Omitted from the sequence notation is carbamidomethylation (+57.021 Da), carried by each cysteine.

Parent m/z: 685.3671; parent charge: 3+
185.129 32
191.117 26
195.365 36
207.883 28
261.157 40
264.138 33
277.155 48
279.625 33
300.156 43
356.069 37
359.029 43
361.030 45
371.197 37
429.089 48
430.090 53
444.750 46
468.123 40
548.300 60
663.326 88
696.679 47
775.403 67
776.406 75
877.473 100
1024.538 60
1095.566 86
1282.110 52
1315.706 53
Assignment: QDALAYLLAAFTLDSSLNK (90%)
Modified residues: none
Chemical formula: C93H148N22O30
Explained intensity: 51%
Cleavages seen: 8 of 18
Order not fixed by the main ion series: Q1-L7, L8-A9, S15-L17, N18-K19
Annotated peaks:
185.129 32 int AL
191.117 26 unknown
195.365 36 unknown
207.883 28 unknown
261.157 40 y2+
264.138 33 unknown
277.155 48 int YL
279.625 33 unknown
300.156 43 int DAL
356.069 37 unknown
359.029 43 unknown
361.030 45 unknown
371.197 37 unknown
429.089 48 unknown
430.090 53 unknown
444.750 46 unknown
468.123 40 unknown
548.300 60 y5+
663.326 88 y6+
696.679 47 unknown
775.403 67 b7+
776.406 75 y7+
877.473 100 y8+
1024.538 60 y9+
1095.566 86 y10+
1282.110 52 unknown
1315.706 53 unknown

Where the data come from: Peptides were produced with trypsin as the protease. The experiment used HCD for fragmentation.